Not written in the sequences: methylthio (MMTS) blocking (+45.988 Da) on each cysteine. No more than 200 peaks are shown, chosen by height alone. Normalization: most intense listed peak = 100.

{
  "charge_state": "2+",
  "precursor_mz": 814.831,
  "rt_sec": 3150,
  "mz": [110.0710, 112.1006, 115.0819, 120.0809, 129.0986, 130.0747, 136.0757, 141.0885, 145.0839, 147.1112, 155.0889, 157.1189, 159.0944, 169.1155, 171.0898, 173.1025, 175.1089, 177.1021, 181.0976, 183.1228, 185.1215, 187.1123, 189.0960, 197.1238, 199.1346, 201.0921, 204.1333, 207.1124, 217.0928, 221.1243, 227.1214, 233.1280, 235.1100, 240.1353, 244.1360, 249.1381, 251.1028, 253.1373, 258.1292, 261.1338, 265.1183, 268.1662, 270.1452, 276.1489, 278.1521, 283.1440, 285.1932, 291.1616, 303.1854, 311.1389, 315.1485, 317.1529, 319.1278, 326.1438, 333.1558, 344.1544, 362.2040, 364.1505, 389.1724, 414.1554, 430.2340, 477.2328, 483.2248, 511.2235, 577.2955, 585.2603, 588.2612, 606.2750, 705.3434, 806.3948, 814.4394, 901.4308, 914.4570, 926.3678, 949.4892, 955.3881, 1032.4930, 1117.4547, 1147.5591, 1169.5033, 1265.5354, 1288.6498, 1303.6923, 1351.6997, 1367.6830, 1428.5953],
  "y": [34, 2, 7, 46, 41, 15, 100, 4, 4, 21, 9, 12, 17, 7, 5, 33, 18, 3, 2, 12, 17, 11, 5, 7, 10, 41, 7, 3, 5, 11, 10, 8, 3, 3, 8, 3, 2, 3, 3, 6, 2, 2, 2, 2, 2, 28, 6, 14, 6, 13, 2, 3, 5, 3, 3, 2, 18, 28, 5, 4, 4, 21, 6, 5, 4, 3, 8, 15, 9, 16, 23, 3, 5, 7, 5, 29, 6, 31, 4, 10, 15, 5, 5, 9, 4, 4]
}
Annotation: 147.1112 is y1 +K; 204.1333 is y2 +G; 291.1616 is y3 +S; 362.2040 is y4 +A; 477.2328 is y5 +N[Deamidated]; 606.2750 is y6 +E; 705.3434 is y7 +V; 806.3948 is y8 +T; 955.3881 is y9 +C; 1265.5354 is y11 +FY; 1428.5953 is y12 +Y; 364.1505 is b3 +AEY; 511.2235 is b4 +F; 588.2612 is y6-H2O; 483.2248 is a4; 120.0809 is immonium F; 136.0757 is immonium Y
Putative peptide: AEYFYCTVEN[Deamidated]ASGK - firm
Monoisotopic mass: 1627.6534 Da
Intensity explained: 38%
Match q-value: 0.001
Precursor neutral mass: 1627.647 Da
Stretches of unproven order: A1-E2

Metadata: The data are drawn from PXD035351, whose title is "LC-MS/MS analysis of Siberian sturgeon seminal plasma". Origin (species): Acipenser baerii. Proteolysis: trypsin. Instrument = Orbitrap Exploris 480.